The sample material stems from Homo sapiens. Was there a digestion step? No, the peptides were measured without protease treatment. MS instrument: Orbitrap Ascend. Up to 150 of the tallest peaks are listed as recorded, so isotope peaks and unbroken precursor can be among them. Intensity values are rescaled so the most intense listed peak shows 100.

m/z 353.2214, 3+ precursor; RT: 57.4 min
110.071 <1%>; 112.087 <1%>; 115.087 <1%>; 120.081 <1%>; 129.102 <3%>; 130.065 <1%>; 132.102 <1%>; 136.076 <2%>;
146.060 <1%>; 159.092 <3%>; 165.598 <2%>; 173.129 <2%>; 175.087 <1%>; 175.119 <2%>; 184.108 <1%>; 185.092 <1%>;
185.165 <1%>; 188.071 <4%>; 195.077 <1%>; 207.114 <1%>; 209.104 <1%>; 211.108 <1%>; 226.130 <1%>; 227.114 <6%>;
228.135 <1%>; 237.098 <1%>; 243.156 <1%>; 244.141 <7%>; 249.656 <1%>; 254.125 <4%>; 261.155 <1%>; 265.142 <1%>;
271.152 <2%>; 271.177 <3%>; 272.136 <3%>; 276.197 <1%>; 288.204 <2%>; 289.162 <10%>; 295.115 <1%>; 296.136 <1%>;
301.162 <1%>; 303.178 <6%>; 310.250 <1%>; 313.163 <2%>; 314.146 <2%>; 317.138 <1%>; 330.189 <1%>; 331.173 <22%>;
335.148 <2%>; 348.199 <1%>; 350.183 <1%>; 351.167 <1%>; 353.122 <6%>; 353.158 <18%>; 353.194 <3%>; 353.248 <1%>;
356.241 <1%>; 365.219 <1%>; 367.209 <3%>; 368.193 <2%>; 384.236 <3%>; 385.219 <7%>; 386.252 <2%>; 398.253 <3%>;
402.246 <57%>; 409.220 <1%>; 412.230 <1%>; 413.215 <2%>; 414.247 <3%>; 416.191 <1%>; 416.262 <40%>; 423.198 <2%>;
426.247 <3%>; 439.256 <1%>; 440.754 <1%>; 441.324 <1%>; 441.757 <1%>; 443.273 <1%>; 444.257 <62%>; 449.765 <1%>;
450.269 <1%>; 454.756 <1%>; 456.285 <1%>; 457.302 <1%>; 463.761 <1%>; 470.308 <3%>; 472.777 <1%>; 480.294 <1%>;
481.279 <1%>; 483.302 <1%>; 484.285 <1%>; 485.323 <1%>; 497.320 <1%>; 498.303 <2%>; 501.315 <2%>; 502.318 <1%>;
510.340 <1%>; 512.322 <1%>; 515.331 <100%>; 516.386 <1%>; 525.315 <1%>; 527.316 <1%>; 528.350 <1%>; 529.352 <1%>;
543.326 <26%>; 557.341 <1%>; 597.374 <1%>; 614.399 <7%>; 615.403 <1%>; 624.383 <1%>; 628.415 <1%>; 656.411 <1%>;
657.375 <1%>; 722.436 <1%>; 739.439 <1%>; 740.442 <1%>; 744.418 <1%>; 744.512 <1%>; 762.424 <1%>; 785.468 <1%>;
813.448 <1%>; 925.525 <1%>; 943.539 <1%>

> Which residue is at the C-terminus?
Leucine or isoleucine, symbol L/I.

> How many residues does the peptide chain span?
It contains 9 residues.

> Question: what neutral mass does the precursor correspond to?
In daltons, 1056.642, from (m/z − 1.00728) × 3.

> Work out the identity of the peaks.
132.102 y1, 288.204 y2, 402.246 y3, 515.331 y4, 614.399 y5, 244.141 b2, 331.173 b3, 444.257 b4, 543.326 b5, 656.411 b6, 271.177 y2-NH3, 384.236 y3-H2O, 385.219 y3-NH3, 497.320 y4-H2O, 498.303 y4-NH3, 249.656 y4-NH3^2+, 597.374 y5-NH3, 226.130 b2-H2O, 227.114 b2-NH3, 313.163 b3-H2O, 314.146 b3-NH3, 426.247 b4-H2O, 525.315 b5-H2O, 303.178 a3, 416.262 a4, 628.415 a6, 228.135 internal LN, 243.156 internal NR-CO, 271.152 internal NR, 483.302 internal VLNR, 112.087 imm. R-NH3, 615.403 y5 13C

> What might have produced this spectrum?
SRSLVLNRL
Chance of being right: 0.99
Could also be: none

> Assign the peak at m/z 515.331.
What appears at m/z 515.331 is y4, namely the last 4 residues (LNRL), charge 1+.

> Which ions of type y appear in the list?
y1, y2, y3, y4 and y5.